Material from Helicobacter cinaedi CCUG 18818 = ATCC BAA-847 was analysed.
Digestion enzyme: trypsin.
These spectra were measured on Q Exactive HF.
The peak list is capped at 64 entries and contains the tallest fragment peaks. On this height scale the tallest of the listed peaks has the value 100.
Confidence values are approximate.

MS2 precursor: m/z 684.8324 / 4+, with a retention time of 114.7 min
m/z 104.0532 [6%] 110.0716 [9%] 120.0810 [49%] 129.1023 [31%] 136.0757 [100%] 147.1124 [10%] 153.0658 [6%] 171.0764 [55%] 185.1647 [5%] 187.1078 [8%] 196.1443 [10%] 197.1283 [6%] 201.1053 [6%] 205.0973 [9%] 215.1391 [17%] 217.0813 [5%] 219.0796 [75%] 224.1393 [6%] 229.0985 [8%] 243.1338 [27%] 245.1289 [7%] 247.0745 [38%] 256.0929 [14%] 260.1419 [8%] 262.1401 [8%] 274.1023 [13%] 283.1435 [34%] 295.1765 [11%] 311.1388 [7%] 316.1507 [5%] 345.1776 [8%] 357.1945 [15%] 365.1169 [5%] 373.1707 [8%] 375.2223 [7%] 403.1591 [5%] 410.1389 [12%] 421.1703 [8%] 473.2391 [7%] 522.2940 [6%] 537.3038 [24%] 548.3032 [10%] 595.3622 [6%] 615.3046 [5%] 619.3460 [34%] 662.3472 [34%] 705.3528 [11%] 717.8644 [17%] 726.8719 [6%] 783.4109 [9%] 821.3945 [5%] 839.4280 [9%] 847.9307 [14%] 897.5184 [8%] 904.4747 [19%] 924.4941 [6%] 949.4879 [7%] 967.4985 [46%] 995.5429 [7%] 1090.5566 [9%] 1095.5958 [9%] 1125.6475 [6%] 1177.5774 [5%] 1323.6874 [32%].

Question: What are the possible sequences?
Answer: DMYFGTDVLEIEPMKPNHPFLDK
Conf.: very strong, 99%

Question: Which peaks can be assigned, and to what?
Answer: y1+ at 147.1124 | y2+ at 262.1401 | y3+ at 375.2223 | y4+ at 522.2940 | y5+ at 619.3460 | y8+ at 967.4985 | y9+ at 1095.5958 | y9++ at 548.3032 | y11+ at 1323.6874 | y11++ at 662.3472 | y12++ at 726.8719 | y13++ at 783.4109 | y14++ at 847.9307 | y15++ at 904.4747 | y19++ at 1090.5566 | b2+ at 247.0745 | b3+ at 410.1389 | y1-H2O+ at 129.1023 | y8-H2O+ at 949.4879 | y12-H2O++ at 717.8644 | a2+ at 219.0796 | int(PM-CO) at 201.1053 | int(FG) at 205.0973 | int(LE-CO) at 215.1391 | int(TD) at 217.0813 | int(PM) at 229.0985 | int(LE) at 243.1338 | int(PF) at 245.1289 | int(GTD-H2O) at 256.0929 | int(MK) at 260.1419 | int(GTD) at 274.1023 | int(YF-CO) at 283.1435 | int(YF) at 311.1388 | int(TDV) at 316.1507 | int(PMK) at 357.1945 | int(GTDV) at 373.1707 | int(FGTD) at 421.1703 | int(PFLD) at 473.2391 | int(PMKPNH) at 705.3528 | imm(M) at 104.0532 | imm(H) at 110.0716 | imm(F) at 120.0810 | imm(Y) at 136.0757

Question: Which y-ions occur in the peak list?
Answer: y1, y2, y3, y4, y5, y8, y9, y11, y12, y13, y14, y15 and y19.